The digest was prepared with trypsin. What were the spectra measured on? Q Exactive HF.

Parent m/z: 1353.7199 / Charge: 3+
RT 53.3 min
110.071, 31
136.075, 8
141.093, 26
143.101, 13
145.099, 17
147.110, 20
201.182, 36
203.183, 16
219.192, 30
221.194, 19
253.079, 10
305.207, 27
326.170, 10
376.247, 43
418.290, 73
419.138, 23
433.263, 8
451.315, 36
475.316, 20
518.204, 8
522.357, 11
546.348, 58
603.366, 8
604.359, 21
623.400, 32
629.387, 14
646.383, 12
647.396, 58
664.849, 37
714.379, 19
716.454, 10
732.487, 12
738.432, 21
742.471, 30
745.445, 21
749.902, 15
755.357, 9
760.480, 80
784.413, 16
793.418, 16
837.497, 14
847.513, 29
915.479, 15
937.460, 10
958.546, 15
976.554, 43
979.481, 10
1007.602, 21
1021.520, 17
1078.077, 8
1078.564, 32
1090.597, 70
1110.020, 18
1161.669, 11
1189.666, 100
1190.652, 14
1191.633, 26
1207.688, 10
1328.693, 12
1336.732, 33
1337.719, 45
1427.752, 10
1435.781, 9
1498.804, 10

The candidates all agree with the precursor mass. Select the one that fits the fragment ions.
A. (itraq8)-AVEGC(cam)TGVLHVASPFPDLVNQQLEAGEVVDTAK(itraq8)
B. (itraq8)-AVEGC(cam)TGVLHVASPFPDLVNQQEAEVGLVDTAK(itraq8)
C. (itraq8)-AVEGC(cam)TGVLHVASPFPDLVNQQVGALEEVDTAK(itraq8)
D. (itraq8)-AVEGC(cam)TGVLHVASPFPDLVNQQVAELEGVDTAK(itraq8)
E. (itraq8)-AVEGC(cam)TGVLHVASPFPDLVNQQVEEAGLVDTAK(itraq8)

Best fit: E
Matched b and y ions by option: 22 for A, 23 for B, 23 for C, 23 for D and 25 for E.

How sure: 99%
What each peak is:
110.071,imm(H)
326.170,internal PDL
376.247,b1
451.315,y1
475.316,b2
522.357,y2
604.359,b3
623.400,y3
664.849,b10++
714.379,b11++
738.432,y4
749.902,b12++
784.413,b13-H2O++
793.418,b13++
837.497,y5
915.479,b15++
979.481,b7
1007.602,y7
1021.520,b17++
1078.077,b18++
1078.564,b8
1189.666,y9-H2O
1190.652,y9-NH3
1191.633,b9
1207.688,y9
1328.693,b10
1336.732,y10
1427.752,b11
1435.781,y11
1498.804,b12